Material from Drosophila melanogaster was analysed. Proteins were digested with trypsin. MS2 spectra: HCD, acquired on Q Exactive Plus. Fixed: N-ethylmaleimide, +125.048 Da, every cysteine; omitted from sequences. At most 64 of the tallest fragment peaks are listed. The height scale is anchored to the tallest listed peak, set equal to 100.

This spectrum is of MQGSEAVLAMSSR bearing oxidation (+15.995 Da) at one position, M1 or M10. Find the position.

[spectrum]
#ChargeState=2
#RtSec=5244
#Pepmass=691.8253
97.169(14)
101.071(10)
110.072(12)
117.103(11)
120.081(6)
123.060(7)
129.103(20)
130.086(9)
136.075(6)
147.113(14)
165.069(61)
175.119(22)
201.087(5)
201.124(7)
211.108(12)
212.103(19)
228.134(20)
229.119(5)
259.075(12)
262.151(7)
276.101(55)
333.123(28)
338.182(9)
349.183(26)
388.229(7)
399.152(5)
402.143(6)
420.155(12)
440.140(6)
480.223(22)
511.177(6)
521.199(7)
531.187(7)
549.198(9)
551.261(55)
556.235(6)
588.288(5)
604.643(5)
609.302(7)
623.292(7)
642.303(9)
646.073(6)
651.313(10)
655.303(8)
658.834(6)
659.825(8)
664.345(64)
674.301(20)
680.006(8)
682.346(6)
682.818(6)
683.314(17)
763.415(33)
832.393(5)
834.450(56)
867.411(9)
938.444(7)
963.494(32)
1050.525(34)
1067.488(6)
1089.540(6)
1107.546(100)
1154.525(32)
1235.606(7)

Looking at y6 at 664.345, y8 at 834.450 and y11 at 1107.546, the match is with M1, not with M10. Localized to M1: M(ox)QGSEAVLAMSSR.

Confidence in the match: 99%
Fragment annotation:
imm(Q)	101.071
y1	175.119
EA internal	201.087
b2-CH4SO	212.103
b2-NH3	259.075
y2	262.151
b2	276.101
b3	333.123
y3	349.183
b4-H2O	402.143
b4	420.155
y4	480.223
a5	521.199
b5-H2O	531.187
b5	549.198
y5	551.261
b6-CH4SO	556.235
y12-H2O(2+)	609.302
b7-CH4SO	655.303
p-CH4SO(2+)	659.825
y6	664.345
p-H2O(2+)	682.818
p-NH3(2+)	683.314
y7	763.415
b8	832.393
y8	834.450
y9	963.494
y10	1050.525
y11-H2O	1089.540
y11	1107.546
y12	1235.606